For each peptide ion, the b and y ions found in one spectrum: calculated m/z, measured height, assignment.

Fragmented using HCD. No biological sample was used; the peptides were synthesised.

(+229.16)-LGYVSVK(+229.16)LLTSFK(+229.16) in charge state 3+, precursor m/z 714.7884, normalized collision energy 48
(343.254 60) = b_1
(376.276 59) = y_1
(400.276 86) = b_2
(523.344 26) = y_2
(563.339 100) = b_3
(603.387 24) = b_7 2+
(610.376 34) = y_3
(659.929 7) = b_8 2+
(662.407 54) = b_4
(711.424 36) = y_4
(716.471 2) = b_9 2+
(740.979 2) = y_9 2+
(749.440 68) = b_5
(766.994 2) = b_10 2+
(824.508 17) = y_5
(848.508 21) = b_6
(937.592 10) = y_6
(1205.766 2) = b_7

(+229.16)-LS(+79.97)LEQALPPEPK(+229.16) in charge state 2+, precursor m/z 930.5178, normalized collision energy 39
(343.254 18) = b_1
(376.276 19) = y_1
(473.328 100) = y_2
(510.253 2) = b_2
(602.371 7) = y_3
(699.424 20) = y_4
(752.379 3) = b_4
(796.477 59) = y_5
(880.438 3) = b_5
(909.561 3) = y_6
(951.475 4) = b_6
(1064.559 2) = b_7

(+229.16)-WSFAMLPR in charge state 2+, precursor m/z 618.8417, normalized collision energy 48
(175.119 57) = y_1
(272.172 60) = y_2
(385.256 11) = y_3
(416.250 38) = b_1
(503.282 57) = b_2
(516.296 8) = y_4
(587.333 8) = y_5
(650.350 91) = b_3
(721.387 100) = b_4
(734.402 5) = y_6
(821.434 14) = y_7
(852.428 17) = b_5

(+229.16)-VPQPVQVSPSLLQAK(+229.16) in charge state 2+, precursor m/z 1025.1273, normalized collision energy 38
(329.239 100) = b_1
(376.276 35) = y_1
(426.291 6) = b_2
(447.313 33) = y_2
(493.316 1) = y_7 2+
(536.832 1) = y_8 2+
(554.350 31) = b_3
(575.371 32) = y_3
(651.403 2) = b_4
(688.456 23) = y_4
(748.456 2) = y_12 2+
(750.471 6) = b_5
(801.540 8) = y_5
(861.012 2) = y_14 2+
(878.530 11) = b_6
(888.572 5) = y_6
(977.598 6) = b_7
(985.624 55) = y_7
(1064.630 5) = b_8
(1072.656 36) = y_8
(1171.725 13) = y_9
(1299.783 7) = y_10
(1398.852 2) = y_11
(1474.883 1) = b_12
(1495.905 13) = y_12
(1721.016 5) = y_14